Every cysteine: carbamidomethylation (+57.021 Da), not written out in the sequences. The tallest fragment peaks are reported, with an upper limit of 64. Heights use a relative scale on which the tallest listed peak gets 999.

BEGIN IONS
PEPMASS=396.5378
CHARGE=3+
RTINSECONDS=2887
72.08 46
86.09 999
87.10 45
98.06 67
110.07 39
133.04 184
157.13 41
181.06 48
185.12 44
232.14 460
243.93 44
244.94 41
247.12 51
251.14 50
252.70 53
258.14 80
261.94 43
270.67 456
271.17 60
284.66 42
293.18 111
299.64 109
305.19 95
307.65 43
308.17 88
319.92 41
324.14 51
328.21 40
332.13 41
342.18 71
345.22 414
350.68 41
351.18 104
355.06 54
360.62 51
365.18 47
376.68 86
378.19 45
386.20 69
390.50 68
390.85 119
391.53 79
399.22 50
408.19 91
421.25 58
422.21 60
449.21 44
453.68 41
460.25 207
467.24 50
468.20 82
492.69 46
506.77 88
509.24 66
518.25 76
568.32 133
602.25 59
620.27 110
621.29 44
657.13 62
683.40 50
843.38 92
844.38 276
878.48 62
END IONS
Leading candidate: AVHLFCDIGR (prob. 0.99)
Theoretical neutral mass: 1186.5917 Da; Precursor mass error: -0.1 ppm; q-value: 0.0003; Source protein: Alpha-soluble NSF attachment protein (L484_012284, W9QCB6); Protein positions: 119-128; Neutral mass: 1186.592 Da; Order taken from the database: A1-V2, G9-R10
Matched peaks:
mz,ion
72.08,imm. V
86.09,imm. L/I
110.07,imm. H
133.04,imm. C(cam)
232.14,y2
284.66,b5(2+)
308.17,b3
345.22,y3
390.85,precursor-NH3(3+)
421.25,b4
460.25,y4
509.24,y8(2+)
568.32,b5
620.27,y5
843.38,b7

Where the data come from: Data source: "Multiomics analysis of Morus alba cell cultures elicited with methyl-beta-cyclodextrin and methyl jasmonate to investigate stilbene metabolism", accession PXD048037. Sample organism: Morus alba. Lyophilized cells washed, phenol protein extraction, methanol/ammonium acetate precipitation, trypsin digestion, C18 cleanup; Agilent 1290 UHPLC with AdvanceBio Peptide mapping column, 3-40% ACN gradient, 6550 iFunnel Q-TOF, Auto MS/MS top 20, label-free. Conditions of this sample: material: suspension culture cells; extract: total protein, phenol extraction, tryptic digest; time: 24 h. Digestion protease: trypsin. The measurements used 6550 iFunnel Q-TOF LC/MS as the mass spectrometer and CID for fragmentation.